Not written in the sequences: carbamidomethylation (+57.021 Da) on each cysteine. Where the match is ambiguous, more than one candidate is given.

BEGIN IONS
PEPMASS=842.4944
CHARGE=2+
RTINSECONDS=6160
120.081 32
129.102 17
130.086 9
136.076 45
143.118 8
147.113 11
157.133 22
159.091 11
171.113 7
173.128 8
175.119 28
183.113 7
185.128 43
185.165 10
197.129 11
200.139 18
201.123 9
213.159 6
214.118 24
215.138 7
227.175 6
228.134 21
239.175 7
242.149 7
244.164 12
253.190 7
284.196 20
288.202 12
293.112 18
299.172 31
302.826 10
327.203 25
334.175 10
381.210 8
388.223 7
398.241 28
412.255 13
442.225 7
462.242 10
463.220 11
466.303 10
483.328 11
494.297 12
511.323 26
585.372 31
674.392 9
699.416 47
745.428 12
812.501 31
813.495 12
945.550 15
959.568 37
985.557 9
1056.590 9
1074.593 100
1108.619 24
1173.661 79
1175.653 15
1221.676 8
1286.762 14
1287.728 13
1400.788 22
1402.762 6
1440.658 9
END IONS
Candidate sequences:
  ALVNLVDFINPSIIR 99%
Modifications: none | Formula: C78H130N20O21 | Theoretical neutral mass: 1682.9719 Da | Precursor mass error: +1.4 ppm | Matched intensity: 65% | Backbone bonds with an ion: 11 of 14 | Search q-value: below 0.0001 | Protein's organism: Mus musculus | Order taken from the database: A1-L2, P11-I13
Assignments:
m/z 120.081: imm. F
m/z 157.133: a2
m/z 173.128: SI-CO internal
m/z 175.119: y1
m/z 183.113: SI-H2O internal
m/z 185.128: b2
m/z 185.165: LV-CO internal
m/z 200.139: NL-CO internal
m/z 201.123: SI internal
m/z 213.159: LV internal
m/z 214.118: VN internal
m/z 227.175: II internal
m/z 228.134: NL internal
m/z 284.196: b3
m/z 288.202: y2
m/z 327.203: LVN internal
m/z 381.210: b4-NH3
m/z 398.241: b4
m/z 483.328: a5
m/z 494.297: b5-NH3
m/z 511.323: b5
m/z 585.372: y5
m/z 699.416: y6
m/z 812.501: y7
m/z 959.568: y8
m/z 985.557: b9
m/z 1056.590: y9-H2O
m/z 1074.593: y9
m/z 1173.661: y10
m/z 1286.762: y11
m/z 1400.788: y12

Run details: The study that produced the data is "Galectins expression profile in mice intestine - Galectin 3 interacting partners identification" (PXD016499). Sample: Mus musculus. Sample details: strain: C57BL/6; material: jejunum enterocytes. Proteolysis was carried out with trypsin. Peptide fragmentation: HCD.